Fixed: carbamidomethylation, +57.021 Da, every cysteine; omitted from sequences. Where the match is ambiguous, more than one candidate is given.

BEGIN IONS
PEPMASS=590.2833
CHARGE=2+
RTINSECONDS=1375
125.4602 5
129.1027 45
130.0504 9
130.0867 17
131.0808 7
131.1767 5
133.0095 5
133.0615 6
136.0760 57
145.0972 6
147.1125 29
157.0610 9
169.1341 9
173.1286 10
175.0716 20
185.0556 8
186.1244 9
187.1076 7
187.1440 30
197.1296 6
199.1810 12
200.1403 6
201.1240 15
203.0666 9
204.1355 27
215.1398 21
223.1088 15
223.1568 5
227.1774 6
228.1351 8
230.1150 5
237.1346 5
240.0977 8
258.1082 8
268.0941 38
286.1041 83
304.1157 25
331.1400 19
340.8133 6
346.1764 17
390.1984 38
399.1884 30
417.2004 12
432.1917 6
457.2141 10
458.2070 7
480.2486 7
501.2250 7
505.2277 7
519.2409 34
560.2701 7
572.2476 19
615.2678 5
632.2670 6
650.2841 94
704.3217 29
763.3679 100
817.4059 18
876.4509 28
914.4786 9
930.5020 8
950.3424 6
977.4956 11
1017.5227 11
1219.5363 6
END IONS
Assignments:
| m/z | ion |
|---|---|
| 147.1125 | y1 +K |
| 204.1355 | y2 +G |
| 390.1984 | y4 +GE |
| 519.2409 | y5 +E |
| 650.2841 | y6 +M |
| 763.3679 | y7 +I |
| 876.4509 | y8 +L |
| 977.4956 | y9 +T |
| 203.0666 | b2 +DS |
| 304.1157 | b3 +T |
| 417.2004 | b4 +L |
| 129.1027 | y1-H2O |
| 130.0867 | y1-NH3 |
| 186.1244 | y2-H2O |
| 187.1076 | y2-NH3 |
| 501.2250 | y5-H2O |
| 632.2670 | y6-H2O |
| 480.2486 | y9-H2O++ |
| 185.0556 | b2-H2O |
| 286.1041 | b3-H2O |
| 399.1884 | b4-H2O |
| 175.0716 | a2 |
| 187.1440 | int(TL-CO) |
| 197.1296 | int(TL-H2O) |
| 199.1810 | int(LI-CO) |
| 215.1398 | int(TL) |
| 227.1774 | int(LI) |
Sequence: DSTLIMEGEGK 99%
Modified residues: none; Theoretical neutral mass: 1178.5489 Da; Intensity explained: 63%; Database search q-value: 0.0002; Observed mass: 1178.552 Da; Stretches of unproven order: D1-S2, G8-E9

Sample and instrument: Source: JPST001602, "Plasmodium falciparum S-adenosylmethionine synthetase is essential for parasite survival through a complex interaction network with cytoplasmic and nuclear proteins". Conditions of this sample: organism: Plasmodium falciparum; strain: NF54; extract: streptavidin pull-down of biotinylated proteins; method: nanoLC-MS/MS Orbitrap Exploris 480 DDA positive mode. Proteolysis: trypsin. These are HCD spectra.